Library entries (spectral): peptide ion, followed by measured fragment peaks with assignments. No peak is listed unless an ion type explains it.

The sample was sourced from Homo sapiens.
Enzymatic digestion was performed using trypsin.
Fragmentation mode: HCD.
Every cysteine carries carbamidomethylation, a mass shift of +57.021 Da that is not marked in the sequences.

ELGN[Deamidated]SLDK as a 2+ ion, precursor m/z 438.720
129.104(10) y1-H2O | 130.088(3) y1-NH3 | 147.115(17) y1
173.058(6) internal GN[Deamidated] | 201.126(3) internal SL | 215.142(32) a2
225.126(39) b2-H2O | 229.121(2) internal LD | 242.081(2) internal GN[Deamidated]S-H2O
243.137(9) b2 | 260.090(2) internal GN[Deamidated]S | 262.143(26) y2
282.149(2) b3-H2O | 308.653(6) y6-H2O(2+) | 317.661(5) y6(2+)
375.228(8) y3 | 397.178(12) b4-H2O | 462.262(40) y4
484.209(6) b5-H2O | 577.290(11) y5 | 616.303(11) y6-H2O
634.313(100) y6
Reliability: 99%

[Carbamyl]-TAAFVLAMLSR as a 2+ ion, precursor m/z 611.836
120.081(47) immonium F | 158.093(6) y1-NH3 | 175.119(38) y1
185.128(4) internal LA | 191.117(6) internal AF-CO | 198.087(56) b2-H2O
201.123(8) internal LS | 216.098(25) b2 | 219.114(6) internal AF
245.127(5) y2-NH3 | 262.152(21) y2 | 287.135(71) b3
375.235(22) y3 | 434.205(30) b4 | 506.276(30) y4
533.279(10) b5 | 577.315(79) y5 | 690.400(100) y6
789.471(53) y7 | 936.542(37) y8
Reliability: 99%

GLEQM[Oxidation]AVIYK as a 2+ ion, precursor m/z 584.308
84.045(10) immonium E-H2O | 84.081(37) immonium K-NH3 | 86.097(79) immonium L/I
101.071(6) immonium Q | 102.055(10) immonium E | 129.102(57) y1-H2O
130.086(40) y1-NH3 | 136.076(32) immonium Y | 143.118(100) a2
147.113(68) y1 | 171.113(58) b2 | 215.140(9) internal LE-CO
243.134(8) internal LE | 310.176(52) y2 | 318.147(8) internal M[Oxidation]AV
423.264(48) y3 | 522.332(14) y4 | 557.235(9) b5-H2O
593.363(13) y5 | 740.399(30) y6 | 868.458(25) y7
997.491(28) y8
Reliability: 99%

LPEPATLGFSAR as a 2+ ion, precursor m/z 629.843
175.119(10) y1 | 183.149(42) a2 | 211.144(49) b2
252.133(6) internal PAT-H2O | 270.144(9) internal PAT | 312.191(7) a3
322.176(9) b3-H2O | 333.188(7) y3 | 340.186(38) b3
363.165(8) internal GFSA | 383.228(4) internal PATL | 451.248(7) y9-H2O(2+)
460.253(26) y9(2+) | 480.254(6) y4 | 508.280(3) b5
537.277(47) y5 | 573.304(3) y11(2+) | 650.360(22) y6
751.412(21) y7 | 822.444(13) y8 | 919.498(100) y9
1048.539(17) y10
Reliability: 99%